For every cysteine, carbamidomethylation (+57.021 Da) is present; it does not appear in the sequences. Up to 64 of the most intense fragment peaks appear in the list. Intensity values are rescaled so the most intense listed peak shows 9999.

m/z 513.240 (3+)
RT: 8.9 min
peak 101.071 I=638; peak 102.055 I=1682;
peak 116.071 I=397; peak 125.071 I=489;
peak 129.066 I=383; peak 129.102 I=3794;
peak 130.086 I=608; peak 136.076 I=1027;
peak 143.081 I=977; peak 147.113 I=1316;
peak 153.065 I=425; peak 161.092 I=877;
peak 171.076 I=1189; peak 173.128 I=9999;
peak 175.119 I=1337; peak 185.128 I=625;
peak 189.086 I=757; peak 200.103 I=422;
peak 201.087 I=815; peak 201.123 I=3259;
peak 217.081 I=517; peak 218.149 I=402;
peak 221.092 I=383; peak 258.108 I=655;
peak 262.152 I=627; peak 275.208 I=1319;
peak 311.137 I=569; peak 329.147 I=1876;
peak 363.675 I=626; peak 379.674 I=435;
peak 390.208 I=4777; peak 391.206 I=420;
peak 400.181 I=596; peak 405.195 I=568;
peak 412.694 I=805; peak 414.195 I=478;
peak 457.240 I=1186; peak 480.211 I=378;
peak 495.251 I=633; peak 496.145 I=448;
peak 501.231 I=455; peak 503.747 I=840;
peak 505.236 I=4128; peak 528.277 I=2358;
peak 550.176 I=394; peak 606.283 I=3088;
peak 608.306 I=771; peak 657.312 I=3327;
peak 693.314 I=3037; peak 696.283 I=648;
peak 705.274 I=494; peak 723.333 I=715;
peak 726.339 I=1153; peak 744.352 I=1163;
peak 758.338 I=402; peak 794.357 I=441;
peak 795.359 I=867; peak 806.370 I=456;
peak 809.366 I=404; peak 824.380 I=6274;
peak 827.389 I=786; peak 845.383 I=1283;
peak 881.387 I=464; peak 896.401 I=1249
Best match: KGAEAAESTSTDGASR (0.99)
PTMs: none
Elemental formula: C59H100N20O28
Share of listed intensity explained: 40%
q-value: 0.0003
Precursor neutral mass: 1536.698 Da
Order not shown by the fragments: K1-A5, G13-A14
Assigned peaks:
m/z 390.208: y4
m/z 505.236: y5
m/z 657.312: b7
m/z 606.283: y6
m/z 693.314: y7
m/z 528.277: b6
m/z 329.147: int(GAEA)
m/z 102.055: E immonium
m/z 175.119: y1
m/z 457.240: b5
m/z 744.352: b8
m/z 726.339: b8-H2O
m/z 827.389: b9-H2O
m/z 258.108: int(GAE)
m/z 262.152: y2
m/z 363.675: b8-H2O^2
m/z 414.195: b9-H2O^2
m/z 881.387: y9
m/z 794.357: y8

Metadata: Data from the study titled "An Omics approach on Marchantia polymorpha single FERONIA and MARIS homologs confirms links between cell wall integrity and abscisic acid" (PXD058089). Biological source: Marchantia polymorpha. The digestion used trypsin. Precursors were fragmented using HCD; instrument: Q Exactive Plus.